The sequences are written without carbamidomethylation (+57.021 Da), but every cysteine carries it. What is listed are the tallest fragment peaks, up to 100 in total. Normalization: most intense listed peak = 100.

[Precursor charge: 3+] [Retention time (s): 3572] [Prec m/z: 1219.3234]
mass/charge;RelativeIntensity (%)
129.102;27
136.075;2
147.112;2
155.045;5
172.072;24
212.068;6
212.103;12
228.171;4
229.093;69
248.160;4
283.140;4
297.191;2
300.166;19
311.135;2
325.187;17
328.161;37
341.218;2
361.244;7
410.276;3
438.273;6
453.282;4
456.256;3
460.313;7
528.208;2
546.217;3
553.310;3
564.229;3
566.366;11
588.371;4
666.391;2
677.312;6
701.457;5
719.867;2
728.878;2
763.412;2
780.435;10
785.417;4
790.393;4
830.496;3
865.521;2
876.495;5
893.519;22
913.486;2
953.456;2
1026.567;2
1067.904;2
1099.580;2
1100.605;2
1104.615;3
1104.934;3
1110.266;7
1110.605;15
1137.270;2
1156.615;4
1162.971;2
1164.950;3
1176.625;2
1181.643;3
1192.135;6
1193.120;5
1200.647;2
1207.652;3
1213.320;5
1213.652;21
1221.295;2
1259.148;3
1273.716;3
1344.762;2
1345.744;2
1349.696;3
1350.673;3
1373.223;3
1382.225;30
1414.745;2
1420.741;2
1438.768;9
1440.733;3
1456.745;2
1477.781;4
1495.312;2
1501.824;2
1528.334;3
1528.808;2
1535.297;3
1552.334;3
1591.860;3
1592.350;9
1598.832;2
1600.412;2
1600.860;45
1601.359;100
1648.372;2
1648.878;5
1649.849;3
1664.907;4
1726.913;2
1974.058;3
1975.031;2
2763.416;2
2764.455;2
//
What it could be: {"NGGVKPNIIPSYSELIYYFRAPSMKELQVLTK": 0.99}
Modified residues: none; Elemental formula: C169H267N41O47S; Calculated monoisotopic mass: 3654.9484 Da; Intensity explained: 82%; Bond coverage: 21 of 31; From protein: Xaa-Arg dipeptidase (PM20D2, Q8IYS1); Location: 257-288; Precursor neutral mass: 3654.948 Da; Order not shown by the fragments: N1-G2, P10-E14, Y17-R20, P22-M24
Peak assignments: 1601.359: y(27)^2+ isotope | 229.093: b(3) | 1600.860: y(27)^2+ | 328.161: b(4) | 1382.225: y(23)^2+ | 129.102: y(1)-H2O | 172.072: b(2) | 893.519: b(9) | 1213.652: p-NH3^3+ | 300.166: a(4) | 325.187: int. PNI | 212.103: int. PN | 780.435: b(8) | 1438.768: y(24)^2+ | 1592.350: y(27)-NH3^2+ | 361.244: y(3) | 460.313: y(4) | 438.273: int. PNII | 212.068: b(3)-NH3 | 1192.135: b(21)^2+ | 677.312: int. PSYSEL | 701.457: y(6) | 1648.878: b(29)^2+ isotope | 155.045: b(2)-NH3 | 1213.320: p-H2O^3+ | 876.495: b(9)-NH3 | 453.282: int. KPNI | 785.417: b(15)^2+ | 228.171: int. VK | 1156.615: b(20)^2+ | 248.160: y(2) | 588.371: y(5) | 1664.907: y(28)^2+ | 564.229: int. PSYSE | 1974.058: y(16) | 830.496: y(7) | 1373.223: y(23)-H2O^2+ | 1349.696: b(24)^2+ | 1273.716: y(11) | 456.256: b(5) | 1552.334: y(26)^2+ | 553.310: b(6) | 1591.860: y(27)-H2O^2+ | 1100.605: y(18)^2+ | 763.412: b(8)-NH3 | 2763.416: y(23) | 719.867: b(14)-H2O^2+ | 728.878: b(14)^2+ | 311.135: b(4)-NH3 | 865.521: a(9) | 1495.312: y(25)^2+ | 1598.832: b(28)^2+ | 1344.762: y(12) | 341.218: int. NII | 147.112: y(1) | 1456.745: b(14) | 1648.372: b(29)^2+ | 136.075: imm(Y)

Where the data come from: The biological material was derived from Homo sapiens. Digestion was done with trypsin. Fragmentation technique: HCD.